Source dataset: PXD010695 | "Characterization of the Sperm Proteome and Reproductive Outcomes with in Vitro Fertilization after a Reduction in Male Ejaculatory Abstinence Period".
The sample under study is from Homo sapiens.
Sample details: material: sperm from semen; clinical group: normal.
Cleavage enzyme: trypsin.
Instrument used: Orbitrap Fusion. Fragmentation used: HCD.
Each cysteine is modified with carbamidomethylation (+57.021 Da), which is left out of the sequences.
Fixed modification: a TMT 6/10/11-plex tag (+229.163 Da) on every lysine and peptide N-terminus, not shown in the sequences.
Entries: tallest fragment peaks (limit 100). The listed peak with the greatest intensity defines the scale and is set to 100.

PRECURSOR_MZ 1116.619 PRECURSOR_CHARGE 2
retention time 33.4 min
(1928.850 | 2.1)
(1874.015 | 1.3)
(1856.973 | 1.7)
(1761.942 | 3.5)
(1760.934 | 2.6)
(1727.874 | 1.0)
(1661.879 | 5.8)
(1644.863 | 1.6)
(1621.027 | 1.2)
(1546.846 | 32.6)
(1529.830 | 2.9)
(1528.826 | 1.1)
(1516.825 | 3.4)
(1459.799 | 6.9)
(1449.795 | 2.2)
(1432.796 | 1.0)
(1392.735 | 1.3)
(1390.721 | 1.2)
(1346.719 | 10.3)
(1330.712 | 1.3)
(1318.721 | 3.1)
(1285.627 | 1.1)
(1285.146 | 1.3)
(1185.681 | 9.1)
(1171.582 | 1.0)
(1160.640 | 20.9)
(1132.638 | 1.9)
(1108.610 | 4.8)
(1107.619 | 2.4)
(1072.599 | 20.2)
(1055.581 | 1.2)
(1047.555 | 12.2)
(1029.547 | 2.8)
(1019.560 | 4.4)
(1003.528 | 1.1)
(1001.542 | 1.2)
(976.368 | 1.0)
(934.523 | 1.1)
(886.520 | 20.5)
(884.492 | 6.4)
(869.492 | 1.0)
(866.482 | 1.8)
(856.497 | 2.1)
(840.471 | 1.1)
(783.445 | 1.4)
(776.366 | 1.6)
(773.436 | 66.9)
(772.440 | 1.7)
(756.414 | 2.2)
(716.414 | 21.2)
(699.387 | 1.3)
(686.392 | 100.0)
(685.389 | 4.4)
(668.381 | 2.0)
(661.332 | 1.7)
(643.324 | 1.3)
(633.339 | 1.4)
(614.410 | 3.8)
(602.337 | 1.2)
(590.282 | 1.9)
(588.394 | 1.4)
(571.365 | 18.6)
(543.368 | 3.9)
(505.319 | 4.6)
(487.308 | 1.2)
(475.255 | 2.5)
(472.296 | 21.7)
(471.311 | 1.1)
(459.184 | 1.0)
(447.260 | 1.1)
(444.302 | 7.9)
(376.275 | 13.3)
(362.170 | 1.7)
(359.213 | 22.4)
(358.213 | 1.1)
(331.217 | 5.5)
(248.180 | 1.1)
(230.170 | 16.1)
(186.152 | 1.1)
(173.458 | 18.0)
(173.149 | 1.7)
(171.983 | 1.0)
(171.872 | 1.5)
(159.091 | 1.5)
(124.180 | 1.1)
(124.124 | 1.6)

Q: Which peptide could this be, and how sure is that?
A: {"EIVDPTYLWIGPNEK": 0.99}

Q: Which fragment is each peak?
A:
159.09 imm(W)
230.17 whole tag
331.22 a1
359.21 b1
362.17 internal-PTY
376.28 y1
444.30 a2
472.30 b2
475.26 internal-PTYL
487.31 y2-H2O
505.32 y2
543.37 a3
571.37 b3
602.34 y3-NH3
661.33 internal-PTYLW
668.38 b4-H2O
686.39 b4
699.39 y4-NH3
716.41 y4
756.41 y5-NH3
773.44 y5
783.45 b5
856.50 a6
866.48 b6-H2O
869.49 y6-NH3
884.49 b6
886.52 y6
1019.56 a7
1029.55 b7-H2O
1047.56 b7
1055.58 y7-NH3
1072.60 y7
1107.62 p-H2O++
1132.64 a8
1160.64 b8
1185.68 y8
1318.72 a9
1346.72 b9
1449.80 y10
1459.80 b10
1516.83 b11
1528.83 y11-H2O
1529.83 y11-NH3
1546.85 y11
1661.88 y12
1760.93 y13
1761.94 y13 13C
1856.97 b14
1874.02 y14

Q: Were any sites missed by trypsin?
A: The peptide contains none.